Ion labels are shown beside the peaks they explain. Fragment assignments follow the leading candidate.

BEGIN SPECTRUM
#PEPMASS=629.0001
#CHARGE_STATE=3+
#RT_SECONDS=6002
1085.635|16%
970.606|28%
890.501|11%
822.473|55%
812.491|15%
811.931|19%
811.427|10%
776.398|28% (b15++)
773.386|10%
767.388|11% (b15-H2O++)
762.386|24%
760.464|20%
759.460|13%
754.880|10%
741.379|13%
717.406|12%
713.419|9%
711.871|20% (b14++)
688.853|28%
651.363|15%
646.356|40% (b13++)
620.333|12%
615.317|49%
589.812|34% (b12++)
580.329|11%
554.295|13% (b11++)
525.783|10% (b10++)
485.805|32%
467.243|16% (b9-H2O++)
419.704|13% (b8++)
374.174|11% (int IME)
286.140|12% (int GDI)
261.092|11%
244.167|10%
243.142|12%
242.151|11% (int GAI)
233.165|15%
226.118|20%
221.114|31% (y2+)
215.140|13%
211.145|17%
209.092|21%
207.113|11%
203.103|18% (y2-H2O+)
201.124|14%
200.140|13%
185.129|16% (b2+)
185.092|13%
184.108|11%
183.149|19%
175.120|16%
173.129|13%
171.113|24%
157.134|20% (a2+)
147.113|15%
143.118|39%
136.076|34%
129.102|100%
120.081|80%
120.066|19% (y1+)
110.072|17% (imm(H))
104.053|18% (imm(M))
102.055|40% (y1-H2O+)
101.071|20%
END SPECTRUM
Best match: ALKTHN(+0.98)GDIVGAIMELTT (fairly confident, 90%)
Mods: deamidation on N6
Formula: C81H137N21O28S
Monoisotopic mass: 1883.9663 Da
Error: +6.5 ppm
Share of listed intensity explained: 29%
Precursor neutral mass: 1883.978 Da
Residues the ladder does not order: A1-L2, K3-D8, I9-V10

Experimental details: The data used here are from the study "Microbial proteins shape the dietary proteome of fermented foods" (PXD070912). Sample details: material: tempeh; extract: SDS lysate, S-Trap tryptic peptides. The peptides result from digestion with trypsin. Data were collected with HCD fragmentation on Orbitrap Exploris 480.